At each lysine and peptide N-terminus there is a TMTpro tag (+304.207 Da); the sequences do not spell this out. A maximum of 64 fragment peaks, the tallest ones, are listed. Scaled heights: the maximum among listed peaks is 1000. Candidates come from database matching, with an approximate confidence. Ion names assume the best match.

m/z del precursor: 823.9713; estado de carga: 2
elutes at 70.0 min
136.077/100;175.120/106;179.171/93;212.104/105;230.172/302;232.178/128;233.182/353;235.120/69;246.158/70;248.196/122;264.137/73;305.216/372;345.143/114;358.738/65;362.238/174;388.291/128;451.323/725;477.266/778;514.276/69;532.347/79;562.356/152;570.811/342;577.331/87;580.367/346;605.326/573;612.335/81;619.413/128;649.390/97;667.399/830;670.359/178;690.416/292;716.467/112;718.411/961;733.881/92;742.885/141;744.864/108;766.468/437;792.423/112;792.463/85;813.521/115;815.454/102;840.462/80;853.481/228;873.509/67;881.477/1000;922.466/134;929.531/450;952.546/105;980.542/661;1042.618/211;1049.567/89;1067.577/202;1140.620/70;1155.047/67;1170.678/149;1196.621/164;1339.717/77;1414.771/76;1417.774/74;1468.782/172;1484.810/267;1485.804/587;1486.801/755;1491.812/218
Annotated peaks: y1 = 451.323, y2 = 580.367, y3 = 667.399, y4 = 766.468, y5 = 929.531, y6 = 1042.618, y7 = 1170.678, b1 = 362.238, b2 = 477.266, b3 = 605.326, b4 = 718.411, b5 = 881.477, b6 = 980.542, b7 = 1067.577, b8 = 1196.621, y2-18 = 562.356, y3-18 = 649.390, b7-18 = 1049.567, a3 = 577.331, a4 = 690.416, a5 = 853.481, a6 = 952.546, precursor-17^2+ = 815.454, imm(Y) = 136.077, tag ion = 305.216
Proposed peptides:
1) GDQLYVSEK, probability 0.99
Elemental formula: C61[13C]14H121N13[15N]4O23; Calculated monoisotopic mass: 1645.9172 Da; Mass error: +6.6 ppm; Bonds covered: 8 of 8; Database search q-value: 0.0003; From protein: Pleckstrin homology domain-containing family O member 1 (Plekho1, Q9JIY0); Protein positions: 49-57; Order not shown by the fragments: none

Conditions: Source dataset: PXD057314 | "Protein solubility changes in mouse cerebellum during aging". Material from Mus musculus was analysed. Conditions of this sample: run type: fraction series; material: cerebellum; fraction: 64. The proteins were cleaved with trypsin. MS instrument: Orbitrap Exploris 480 | fragmentation: HCD.